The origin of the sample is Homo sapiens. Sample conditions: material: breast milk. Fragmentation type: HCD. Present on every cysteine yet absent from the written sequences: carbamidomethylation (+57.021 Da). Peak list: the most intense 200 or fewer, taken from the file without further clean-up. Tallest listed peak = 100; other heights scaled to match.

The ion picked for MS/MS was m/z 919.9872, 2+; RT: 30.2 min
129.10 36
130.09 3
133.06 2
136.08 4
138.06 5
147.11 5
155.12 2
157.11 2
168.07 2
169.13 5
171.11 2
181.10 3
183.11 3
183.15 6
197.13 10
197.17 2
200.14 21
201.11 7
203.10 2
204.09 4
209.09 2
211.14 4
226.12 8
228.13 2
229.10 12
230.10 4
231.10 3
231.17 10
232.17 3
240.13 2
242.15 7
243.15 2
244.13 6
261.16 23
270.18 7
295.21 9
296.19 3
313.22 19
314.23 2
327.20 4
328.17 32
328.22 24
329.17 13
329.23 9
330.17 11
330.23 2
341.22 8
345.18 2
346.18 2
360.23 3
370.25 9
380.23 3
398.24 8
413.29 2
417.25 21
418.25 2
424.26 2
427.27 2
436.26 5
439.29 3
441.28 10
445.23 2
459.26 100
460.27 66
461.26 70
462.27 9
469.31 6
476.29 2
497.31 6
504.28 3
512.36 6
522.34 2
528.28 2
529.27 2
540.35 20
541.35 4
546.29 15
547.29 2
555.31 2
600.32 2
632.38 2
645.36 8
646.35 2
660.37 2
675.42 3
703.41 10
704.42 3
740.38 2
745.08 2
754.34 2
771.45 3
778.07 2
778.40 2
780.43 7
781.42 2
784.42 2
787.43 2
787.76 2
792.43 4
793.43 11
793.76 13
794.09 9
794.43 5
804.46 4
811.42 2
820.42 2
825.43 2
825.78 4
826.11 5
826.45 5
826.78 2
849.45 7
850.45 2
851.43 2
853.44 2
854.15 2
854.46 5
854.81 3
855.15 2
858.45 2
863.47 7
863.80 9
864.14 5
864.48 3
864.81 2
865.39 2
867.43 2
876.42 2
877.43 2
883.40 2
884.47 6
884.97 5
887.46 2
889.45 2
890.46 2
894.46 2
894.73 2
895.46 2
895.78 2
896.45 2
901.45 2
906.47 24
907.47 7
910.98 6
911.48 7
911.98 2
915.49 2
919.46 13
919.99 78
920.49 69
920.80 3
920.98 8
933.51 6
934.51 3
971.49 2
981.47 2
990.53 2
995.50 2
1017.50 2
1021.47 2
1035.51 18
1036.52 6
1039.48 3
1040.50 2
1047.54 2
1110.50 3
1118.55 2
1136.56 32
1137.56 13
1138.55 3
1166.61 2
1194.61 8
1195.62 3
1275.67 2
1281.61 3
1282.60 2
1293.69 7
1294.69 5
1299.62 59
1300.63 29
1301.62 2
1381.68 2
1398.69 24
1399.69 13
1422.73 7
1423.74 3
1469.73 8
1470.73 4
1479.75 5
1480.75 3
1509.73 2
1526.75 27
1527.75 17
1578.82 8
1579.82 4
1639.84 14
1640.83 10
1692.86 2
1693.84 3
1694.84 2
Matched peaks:
147.11: y1 +K
261.16: y2 +N
360.23: y3 +V
417.25: y4 +G
546.29: y5 +E
645.36: y6 +V
792.43: y7 +F
849.45: y8 +G
906.47: y9 +G
1035.51: y10 +E
1136.56: y11 +T
1299.62: y12 +Y
1398.69: y13 +V
1469.73: y14 +A
1526.75: y15 +G
1639.84: y16 +L
820.42: y16++
884.47: y17++ +K
200.14: b2 +AK
313.22: b3 +L
370.25: b4 +G
441.28: b5 +A
540.35: b6 +V
703.41: b7 +Y
804.46: b8 +T
933.51: b9 +E
990.53: b10 +G
1047.54: b11 +G
1194.61: b12 +F
1293.69: b13 +V
1422.73: b14 +E
1479.75: b15 +G
740.38: b15++
1578.82: b16 +V
1692.86: b17 +N
129.10: y1-H2O
130.09: y1-NH3
243.15: y2-H2O
244.13: y2-NH3
528.28: y5-H2O
889.45: y9-NH3
445.23: y9-NH3++
1017.50: y10-H2O
1118.55: y11-H2O
1281.61: y12-H2O
1509.73: y15-NH3
183.11: b2-NH3
295.21: b3-H2O
296.19: b3-NH3
424.26: b5-NH3
522.34: b6-H2O
915.49: b9-H2O
1275.67: b13-H2O
413.29: a5
512.36: a6
675.42: a7
910.98: parent-H2O++
919.99: parent++
171.11: int(LG)
203.10: int(TE-CO)
228.13: int(GAV)
231.10: int(TE)
242.15: int(LGA)
341.22: int(LGAV)
136.08: Y immonium
314.23: b3 iso1
418.25: y4 iso1
541.35: b6 iso1
547.29: y5 iso1
704.42: b7 iso1
850.45: y8 iso1
884.97: y17++ iso1
890.46: y9-NH3 iso1
907.47: y9 iso1
911.48: parent-H2O++ iso1
911.98: parent-H2O++ iso2
920.49: parent++ iso1
934.51: b9 iso1
1036.52: y10 iso1
1137.56: y11 iso1
1195.62: b12 iso1
1282.60: y12-H2O iso1
1294.69: b13 iso1
1300.63: y12 iso1
1301.62: y12 iso2
1399.69: y13 iso1
1423.74: b14 iso1
1470.73: y14 iso1
1480.75: b15 iso1
1527.75: y15 iso1
1579.82: b16 iso1
1640.83: y16 iso1
Candidate sequences:
  AKLGAVYTEGGFVEGVNK (near certain)
Chemical formula: C83H131N21O26; Error: +1.3 ppm; Share of listed intensity explained: 56%; From protein: Bile salt-activated lipase (CEL, P19835); Residues: 21-38; Species: Homo sapiens